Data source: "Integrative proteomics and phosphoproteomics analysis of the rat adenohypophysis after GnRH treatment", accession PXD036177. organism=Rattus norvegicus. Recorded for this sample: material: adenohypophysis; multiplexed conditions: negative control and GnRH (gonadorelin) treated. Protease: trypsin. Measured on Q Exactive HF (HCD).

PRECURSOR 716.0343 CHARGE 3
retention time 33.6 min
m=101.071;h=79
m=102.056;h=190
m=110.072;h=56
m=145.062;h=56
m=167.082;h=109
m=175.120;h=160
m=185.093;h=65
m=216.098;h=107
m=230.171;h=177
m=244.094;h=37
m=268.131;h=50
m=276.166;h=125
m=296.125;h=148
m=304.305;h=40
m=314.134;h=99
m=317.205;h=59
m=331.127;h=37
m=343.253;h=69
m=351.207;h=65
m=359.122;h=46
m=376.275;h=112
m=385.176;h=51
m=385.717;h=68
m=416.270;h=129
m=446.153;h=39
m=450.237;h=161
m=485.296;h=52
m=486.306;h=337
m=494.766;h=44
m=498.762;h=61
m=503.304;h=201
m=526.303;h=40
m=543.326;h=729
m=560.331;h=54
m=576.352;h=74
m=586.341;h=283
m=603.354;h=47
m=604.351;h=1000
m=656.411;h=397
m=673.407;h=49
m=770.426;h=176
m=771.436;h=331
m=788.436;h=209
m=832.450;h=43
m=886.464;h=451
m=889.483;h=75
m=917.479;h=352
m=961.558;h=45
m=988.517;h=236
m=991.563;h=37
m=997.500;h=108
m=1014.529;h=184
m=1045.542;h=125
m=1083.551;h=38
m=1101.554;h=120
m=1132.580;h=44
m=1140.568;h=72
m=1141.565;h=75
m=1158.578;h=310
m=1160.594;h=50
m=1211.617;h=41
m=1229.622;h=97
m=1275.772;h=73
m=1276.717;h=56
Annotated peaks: 175.120 -> y1 | 276.166 -> y2 | 486.306 -> y4 | 543.326 -> y5 | 656.411 -> y6 | 771.436 -> y7 | 886.464 -> y8 | 1014.529 -> y9 | 1101.554 -> y10 | 1158.578 -> y11 | 1229.622 -> y12 | 317.205 -> b1 | 416.270 -> b2 | 503.304 -> b3 | 604.351 -> b4 | 788.436 -> b6 | 917.479 -> b7 | 988.517 -> b8 | 1045.542 -> b9 | 1132.580 -> b10 | 526.303 -> y5-NH3 | 997.500 -> y9-NH3 | 498.762 -> y9-H2O++ | 1083.551 -> y10-H2O | 1140.568 -> y11-H2O | 485.296 -> b3-H2O | 586.341 -> b4-H2O | 770.426 -> b6-H2O | 889.483 -> a7 | 145.062 -> GS internal | 167.082 -> PS-H2O internal | 185.093 -> PS internal | 216.098 -> SQ internal | 244.094 -> QD internal | 296.125 -> PSE-H2O internal | 314.134 -> PSE internal | 331.127 -> SQD internal | 359.122 -> QDD internal | 385.176 -> PSEA internal | 446.153 -> SQDD internal | 101.071 -> Q immonium | 102.056 -> E immonium | 230.171 -> tag ion | 1141.565 -> y11-H2O isotope
Putative peptide: (+229.16)-SVSTPSEAGSQDDLGPLTR
Reliability: very strong, 99%
PTMs: a TMT 6/10/11-plex tag on the N-terminus | Theoretical neutral mass: 2145.0752 Da | Error: +2.7 ppm | Cleavages seen: 16 of 18 | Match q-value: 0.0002 | Observed mass: 2145.081 Da | Order not shown by the fragments: P5-S6, P16-L17